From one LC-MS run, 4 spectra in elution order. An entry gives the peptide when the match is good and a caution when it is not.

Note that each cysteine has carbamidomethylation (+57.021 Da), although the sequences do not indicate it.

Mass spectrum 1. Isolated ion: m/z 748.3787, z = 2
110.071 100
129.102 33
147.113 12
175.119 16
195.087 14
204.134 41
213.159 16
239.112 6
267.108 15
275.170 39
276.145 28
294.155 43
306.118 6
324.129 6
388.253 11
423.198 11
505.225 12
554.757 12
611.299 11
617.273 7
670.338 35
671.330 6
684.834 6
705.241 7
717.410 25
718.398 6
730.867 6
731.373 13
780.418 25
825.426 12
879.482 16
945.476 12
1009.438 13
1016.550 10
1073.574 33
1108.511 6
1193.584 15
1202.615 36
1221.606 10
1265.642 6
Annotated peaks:
imm. H	110.071
a2	129.102
y1	147.113
GH internal	195.087
y2	204.134
VI internal	213.159
HE-CO internal	239.112
HE internal	267.108
y3	275.170
b3-H2O	276.145
b3	294.155
HEG-H2O internal	306.118
HEG internal	324.129
y4	388.253
b4	423.198
b10++	505.225
b11++	554.757
b12++	611.299
b6	617.273
y13++	670.338
y8	780.418
y9	879.482
b10	1009.438
y10	1016.550
y11	1073.574
b11	1108.511
y12	1202.615
b12	1221.606
First choice: GVHEGHVAAEVIAGK and a sodium ion in place of a proton (+21.982 Da), position not fixed by the fragments
Certainty: 0.90

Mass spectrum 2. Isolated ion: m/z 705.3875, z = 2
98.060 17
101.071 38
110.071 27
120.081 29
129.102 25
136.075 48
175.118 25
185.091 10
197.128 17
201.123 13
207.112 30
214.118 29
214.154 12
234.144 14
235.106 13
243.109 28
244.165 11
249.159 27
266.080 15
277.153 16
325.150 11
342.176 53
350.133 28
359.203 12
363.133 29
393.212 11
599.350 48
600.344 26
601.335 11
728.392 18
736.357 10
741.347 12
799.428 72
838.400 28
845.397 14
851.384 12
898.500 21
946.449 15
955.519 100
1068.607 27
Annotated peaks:
imm. Q	101.071
y1	175.118
PV internal	197.128
b2	214.118
NQ internal	243.109
b3-NH3	325.150
b3	342.176
y5	599.350
y6	728.392
y7	799.428
y8	898.500
y9	955.519
y10	1068.607
First choice: VNQLGVAEPVVQ(deam)R
Certainty: 0.95
Share of listed intensity explained: 49% | Backbone bonds with an ion: 8 of 12 | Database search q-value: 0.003

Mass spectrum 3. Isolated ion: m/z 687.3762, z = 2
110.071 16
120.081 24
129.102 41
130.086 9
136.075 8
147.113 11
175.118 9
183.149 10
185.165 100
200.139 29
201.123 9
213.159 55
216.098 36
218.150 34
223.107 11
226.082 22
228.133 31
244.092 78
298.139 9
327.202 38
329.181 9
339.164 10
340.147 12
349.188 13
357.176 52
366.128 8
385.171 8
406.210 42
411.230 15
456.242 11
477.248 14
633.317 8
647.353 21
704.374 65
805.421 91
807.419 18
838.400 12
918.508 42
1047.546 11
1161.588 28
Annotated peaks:
y1-H2O	129.102
y1-NH3	130.086
y1	147.113
a2	185.165
y2-H2O	200.139
y2-NH3	201.123
b2	213.159
TGG internal	216.098
y2	218.150
IN internal	228.133
NQ(deam) internal	244.092
b3	327.202
LTGG internal	329.181
y3	349.188
INQ(deam) internal	357.176
y4	406.210
b4	456.242
y5	477.248
y7	647.353
y8	704.374
y9	805.421
y10	918.508
y11	1047.546
y12	1161.588
First choice: VINQ(deam)LTGGLAGMAK
Certainty: 0.99
Share of listed intensity explained: 81% | Backbone bonds with an ion: 11 of 13 | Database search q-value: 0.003

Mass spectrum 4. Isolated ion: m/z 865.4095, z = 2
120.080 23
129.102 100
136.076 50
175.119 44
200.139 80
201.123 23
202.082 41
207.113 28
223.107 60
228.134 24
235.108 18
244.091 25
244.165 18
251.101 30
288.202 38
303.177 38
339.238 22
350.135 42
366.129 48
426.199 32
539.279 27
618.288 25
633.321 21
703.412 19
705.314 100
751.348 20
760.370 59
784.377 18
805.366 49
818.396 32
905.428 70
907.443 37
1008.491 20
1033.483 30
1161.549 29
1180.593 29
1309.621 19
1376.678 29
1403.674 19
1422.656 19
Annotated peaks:
imm. F	120.080
imm. Y	136.076
y1	175.119
y7	760.370
b8-H2O	805.366
y8	907.443
y9	1008.491
y11	1180.593
y12	1309.621
First choice: GISYETATFPW(ox)AASGR
Certainty: 0.35
Other candidates: GISYETATFP(ox)WAASGR (0.05)

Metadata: Proteins were subjected to digestion with trypsin. Acquisition: HCD on Q Exactive HF.